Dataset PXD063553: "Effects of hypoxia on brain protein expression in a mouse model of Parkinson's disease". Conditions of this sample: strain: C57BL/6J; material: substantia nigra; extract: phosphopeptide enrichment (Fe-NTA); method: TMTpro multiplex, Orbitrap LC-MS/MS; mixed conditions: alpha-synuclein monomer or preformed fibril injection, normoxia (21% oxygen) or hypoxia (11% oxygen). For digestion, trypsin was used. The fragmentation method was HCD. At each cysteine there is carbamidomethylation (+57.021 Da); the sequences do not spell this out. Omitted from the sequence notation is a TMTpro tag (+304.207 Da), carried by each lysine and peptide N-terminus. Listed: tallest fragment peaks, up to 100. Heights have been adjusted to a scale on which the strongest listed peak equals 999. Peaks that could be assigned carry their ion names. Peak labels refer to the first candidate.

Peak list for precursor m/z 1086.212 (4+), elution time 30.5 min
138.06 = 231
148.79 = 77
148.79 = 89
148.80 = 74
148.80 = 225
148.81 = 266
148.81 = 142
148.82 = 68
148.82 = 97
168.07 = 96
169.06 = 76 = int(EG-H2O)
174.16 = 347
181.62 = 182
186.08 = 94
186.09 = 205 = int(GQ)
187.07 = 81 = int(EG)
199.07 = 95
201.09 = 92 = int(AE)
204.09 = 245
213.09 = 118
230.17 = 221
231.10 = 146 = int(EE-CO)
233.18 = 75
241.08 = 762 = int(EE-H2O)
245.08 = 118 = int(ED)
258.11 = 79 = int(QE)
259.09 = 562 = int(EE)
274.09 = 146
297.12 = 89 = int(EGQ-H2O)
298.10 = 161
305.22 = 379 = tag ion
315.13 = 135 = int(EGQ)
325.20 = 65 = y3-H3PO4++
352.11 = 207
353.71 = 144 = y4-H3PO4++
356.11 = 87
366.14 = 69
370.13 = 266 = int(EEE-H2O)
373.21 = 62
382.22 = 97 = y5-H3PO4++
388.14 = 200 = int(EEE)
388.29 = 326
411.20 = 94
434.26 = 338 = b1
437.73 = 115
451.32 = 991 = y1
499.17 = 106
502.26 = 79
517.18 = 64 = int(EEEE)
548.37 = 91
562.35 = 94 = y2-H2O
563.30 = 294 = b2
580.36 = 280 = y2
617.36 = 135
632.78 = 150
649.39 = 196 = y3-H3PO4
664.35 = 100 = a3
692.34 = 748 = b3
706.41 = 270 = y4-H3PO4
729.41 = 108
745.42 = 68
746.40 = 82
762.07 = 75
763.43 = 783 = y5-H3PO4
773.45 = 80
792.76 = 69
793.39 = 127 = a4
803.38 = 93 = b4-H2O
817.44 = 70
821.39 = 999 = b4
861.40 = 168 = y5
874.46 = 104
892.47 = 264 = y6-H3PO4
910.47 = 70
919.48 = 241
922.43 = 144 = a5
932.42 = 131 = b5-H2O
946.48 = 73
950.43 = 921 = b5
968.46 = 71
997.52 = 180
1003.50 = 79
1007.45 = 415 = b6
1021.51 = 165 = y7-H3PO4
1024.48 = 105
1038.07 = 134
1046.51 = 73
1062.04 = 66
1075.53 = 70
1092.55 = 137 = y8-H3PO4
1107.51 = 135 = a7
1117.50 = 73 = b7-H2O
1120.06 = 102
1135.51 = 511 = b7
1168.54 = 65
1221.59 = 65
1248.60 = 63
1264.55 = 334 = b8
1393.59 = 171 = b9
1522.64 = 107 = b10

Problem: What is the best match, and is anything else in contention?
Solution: EEEEEGQEEEEEEDEGVKS[Phospho]DQAEEGGS[Phospho]EK (confidence 99%)